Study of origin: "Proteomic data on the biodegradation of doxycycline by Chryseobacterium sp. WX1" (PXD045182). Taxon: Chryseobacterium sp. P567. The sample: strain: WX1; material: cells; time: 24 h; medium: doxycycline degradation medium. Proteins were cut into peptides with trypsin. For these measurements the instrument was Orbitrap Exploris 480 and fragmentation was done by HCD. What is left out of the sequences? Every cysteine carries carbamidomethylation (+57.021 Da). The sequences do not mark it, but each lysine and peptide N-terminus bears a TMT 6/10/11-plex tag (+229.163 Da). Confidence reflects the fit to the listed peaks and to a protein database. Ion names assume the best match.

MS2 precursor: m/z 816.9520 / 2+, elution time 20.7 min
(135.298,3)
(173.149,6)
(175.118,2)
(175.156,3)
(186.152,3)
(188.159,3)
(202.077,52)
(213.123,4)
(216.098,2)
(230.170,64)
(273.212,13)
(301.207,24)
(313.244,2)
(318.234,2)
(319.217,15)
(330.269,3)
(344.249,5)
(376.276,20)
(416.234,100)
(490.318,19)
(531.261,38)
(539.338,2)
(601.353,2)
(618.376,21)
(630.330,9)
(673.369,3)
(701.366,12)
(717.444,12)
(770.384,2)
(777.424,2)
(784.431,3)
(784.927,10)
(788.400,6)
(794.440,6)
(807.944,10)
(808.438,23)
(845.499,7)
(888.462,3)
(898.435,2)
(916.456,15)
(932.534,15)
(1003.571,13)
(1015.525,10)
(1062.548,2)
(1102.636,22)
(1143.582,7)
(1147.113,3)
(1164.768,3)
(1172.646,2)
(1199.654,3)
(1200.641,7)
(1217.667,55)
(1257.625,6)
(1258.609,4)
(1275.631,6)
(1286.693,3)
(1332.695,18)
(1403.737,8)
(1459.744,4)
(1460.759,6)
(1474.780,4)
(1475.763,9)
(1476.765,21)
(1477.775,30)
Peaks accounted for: y1 (376.276); y2 (490.318); y3 (618.376); y4 (717.444); y5 (845.499); y6 (932.534); y7 (1003.571); y8 (1102.636); y9 (1217.667); y10 (1332.695); b1 (301.207); b2 (416.234); b3 (531.261); b4 (630.330); b5 (701.366); b6 (788.400); b7 (916.456); b8 (1015.525); b9 (1143.582); b10 (1257.625); y3-NH3 (601.353); y9-H2O (1199.654); y9-NH3 (1200.641); b6-H2O (770.384); a1 (273.212); a5 (673.369); a7 (888.462); prec-H2O^2+ (807.944); prec-NH3^2+ (808.438); int SQ (216.098); whole tag (230.170)
Proposed sequence: AN(+0.98)DVASQVQNK
Confidence in the match: high
Runners-up: none found
Modified residues: deamidation on N2
Calculated mass: 1631.8884 Da
Bond coverage: 10 of 10
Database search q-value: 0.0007
Order not fixed by the main ion series: none